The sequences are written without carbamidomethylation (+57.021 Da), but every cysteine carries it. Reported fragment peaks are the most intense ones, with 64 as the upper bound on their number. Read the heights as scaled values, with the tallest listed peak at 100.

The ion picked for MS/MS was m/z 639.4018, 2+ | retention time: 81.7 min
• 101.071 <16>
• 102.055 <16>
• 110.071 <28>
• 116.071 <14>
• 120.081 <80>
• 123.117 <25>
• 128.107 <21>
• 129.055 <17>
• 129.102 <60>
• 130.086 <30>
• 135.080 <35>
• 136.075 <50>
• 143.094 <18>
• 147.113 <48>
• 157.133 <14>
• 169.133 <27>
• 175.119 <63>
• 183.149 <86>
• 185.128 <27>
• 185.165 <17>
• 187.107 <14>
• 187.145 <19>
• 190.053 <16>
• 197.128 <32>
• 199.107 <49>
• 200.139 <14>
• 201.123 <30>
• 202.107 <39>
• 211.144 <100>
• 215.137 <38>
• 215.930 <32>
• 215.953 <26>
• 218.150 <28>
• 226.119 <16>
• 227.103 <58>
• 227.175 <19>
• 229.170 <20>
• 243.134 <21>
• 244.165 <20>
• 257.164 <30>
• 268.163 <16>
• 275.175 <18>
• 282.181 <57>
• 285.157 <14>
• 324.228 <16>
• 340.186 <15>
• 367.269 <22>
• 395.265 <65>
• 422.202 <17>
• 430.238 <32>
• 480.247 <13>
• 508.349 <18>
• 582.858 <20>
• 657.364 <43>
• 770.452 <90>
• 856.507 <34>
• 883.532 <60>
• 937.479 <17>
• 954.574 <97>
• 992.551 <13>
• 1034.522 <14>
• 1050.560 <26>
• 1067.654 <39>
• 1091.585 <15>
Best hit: LPIAILNIGPTR (confidence 99%)
Elemental formula: C59H104N16O15 | Calculated monoisotopic mass: 1276.7867 Da | Intensity explained: 40% | Taxon: Mus musculus | Order not shown by the fragments: N7-I8, G9-T11
Matched peaks: 175.12 y1; 183.15 a2; 211.14 b2; 268.16 internal IGP; 282.18 internal PIA; 285.16 internal NIG; 324.23 b3; 367.27 a4; 395.27 b4; 430.24 y4; 508.35 b5; 582.86 y11++; 657.36 y6; 770.45 y7; 883.53 y8; 954.57 y9; 1067.65 y10

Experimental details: The sample was prepared from Mus musculus. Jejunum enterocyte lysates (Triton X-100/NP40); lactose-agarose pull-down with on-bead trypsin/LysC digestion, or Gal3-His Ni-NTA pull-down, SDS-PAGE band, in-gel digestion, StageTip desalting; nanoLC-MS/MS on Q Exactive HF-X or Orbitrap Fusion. Sample details: strain: C57BL/6; material: jejunum enterocytes. Protease used: trypsin. The fragments were produced by HCD.